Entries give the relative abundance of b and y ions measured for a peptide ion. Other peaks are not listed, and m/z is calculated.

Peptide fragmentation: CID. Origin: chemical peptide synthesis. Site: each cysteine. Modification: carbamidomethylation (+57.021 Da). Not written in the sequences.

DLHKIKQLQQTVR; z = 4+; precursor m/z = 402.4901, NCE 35
175.119 261 y1
188.121 28 y3^2+
203.124 16 b5^3+
229.118 116 b2
245.822 44 b6^3+
252.150 70 y4^2+
274.187 300 y2
288.508 120 b7^3+
304.182 53 b5^2+
316.180 32 y5^2+
326.203 47 b8^3+
334.201 44 y8^3+
366.177 214 b3
368.229 67 b6^2+
372.722 108 y6^2+
375.235 999 y3
411.575 177 b10^3+
414.594 44 y10^3+
432.259 76 b7^2+
436.751 96 y7^2+
445.258 135 b11^3+
460.281 743 y11^3+
478.281 98 b12^3+
488.801 328 b8^2+
494.272 165 b4
500.799 126 y8^2+
503.294 723 y4
552.830 221 b9^2+
557.341 56 y9^2+
607.356 28 b5
616.859 139 b10^2+
621.388 13 y10^2+
631.352 23 y5
667.383 17 b11^2+
735.451 12 b6
744.436 2 y6
746.460 4 y12^2+
863.510 1 b7
872.495 3 y7

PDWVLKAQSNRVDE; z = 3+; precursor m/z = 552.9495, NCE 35
213.087 161 b2
263.087 17 y2
360.170 2 y6^2+
362.156 4 y3
370.211 2 b6^2+
399.166 119 b3
405.729 10 b7^2+
424.199 8 y7^2+
459.717 16 y8^2+
498.235 104 b4
513.274 5 b9^2+
518.257 15 y4
523.765 170 y9^2+
570.296 2 b10^2+
580.307 505 y10^2+
611.319 50 b5
629.841 325 y11^2+
632.300 28 y5
648.346 18 b11^2+
697.881 34 b12^2+
719.332 107 y6
722.881 999 y12^2+
739.414 15 b6
755.394 47 b13^2+
780.394 452 y13^2+
810.451 8 b7
847.390 51 y7
918.428 105 y8
938.509 6 b8
1025.542 1 b9
1046.522 16 y9
1139.584 1 b10
1159.607 13 y10

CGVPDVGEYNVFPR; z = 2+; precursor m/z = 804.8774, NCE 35
272.172 62 y2
317.128 325 b3
414.181 7 b4
419.240 116 y3
462.732 2 y7^2+
491.243 6 y8^2+
518.309 44 y4
529.208 39 b5
598.291 2 y10^2+
628.276 125 b6
632.352 49 y5
646.817 584 y11^2+
685.297 20 b7
696.351 68 y12^2+
724.862 5 y13^2+
795.415 144 y6
814.340 7 b8
924.457 35 y7
977.403 33 b9
981.479 304 y8
1080.547 64 y9
1091.446 15 b10
1190.515 109 b11
1195.574 30 y10
1292.627 999 y11
1337.583 70 b12
1391.695 8 y12
1434.636 2 b13
1448.717 2 y13

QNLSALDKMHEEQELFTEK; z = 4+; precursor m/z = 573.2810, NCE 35
189.105 2 y3^2+
243.109 28 b2
262.639 70 y4^2+
276.155 35 y2
319.181 68 y5^2+
356.193 14 b3
377.203 227 y3
380.194 7 b10^3+
383.703 18 y6^2+
423.208 32 b11^3+
443.225 21 b4
447.732 67 y7^2+
466.222 118 b12^3+
474.219 17 y11^3+
501.258 25 b9^2+
508.909 53 b13^3+
512.253 72 y8^2+
514.262 39 b5
516.917 257 y12^3+
524.271 999 y4
551.923 130 b14^3+
555.259 304 y13^3+
576.775 3 y9^2+
589.617 21 b15^3+
592.954 86 y14^3+
616.633 125 y15^3+
627.346 30 b6
634.309 66 b11^2+
637.356 404 y5
638.640 152 b16^3+
645.304 14 y10^2+
645.644 410 y16^3+
683.338 380 y17^3+
698.830 108 b12^2+
710.824 91 y11^2+
742.373 43 b7
762.859 21 b13^2+
766.398 326 y6
774.872 82 y12^2+
827.380 41 b14^2+
832.385 231 y13^2+
870.468 6 b8
888.927 46 y14^2+
894.457 191 y7
924.446 18 y15^2+
957.457 9 b16^2+
967.962 19 y16^2+
1001.508 4 b9
1023.499 35 y8
1024.504 21 y17^2+
1072.502 4 b18^2+
1138.567 1 b10
1152.542 9 y9
1289.601 1 y10
1420.641 1 y11

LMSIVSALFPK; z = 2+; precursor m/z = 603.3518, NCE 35
244.166 192 y2
245.132 209 b2
288.181 1 y5^2+
331.697 1 y6^2+
332.164 76 b3
381.231 3 y7^2+
391.234 645 y3
445.248 90 b4
481.289 38 y9^2+
504.318 94 y4
544.316 124 b5
546.810 34 y10^2+
575.355 157 y5
631.348 58 b6
662.387 442 y6
702.385 46 b7
761.456 555 y7
815.470 288 b8
874.540 123 y8
961.572 999 y9
962.538 634 b9
1059.591 11 b10
1092.612 18 y10

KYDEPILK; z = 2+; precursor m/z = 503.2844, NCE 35
147.113 119 y1
260.197 158 y2
292.166 80 b2
300.192 51 y5^2+
317.148 19 b5^2+
373.281 133 y3
407.193 240 b3
430.232 169 b7^2+
439.237 392 y7^2+
536.235 170 b4
599.376 325 y5
633.288 187 b5
714.403 391 y6
746.372 364 b6
859.456 583 b7
877.467 999 y7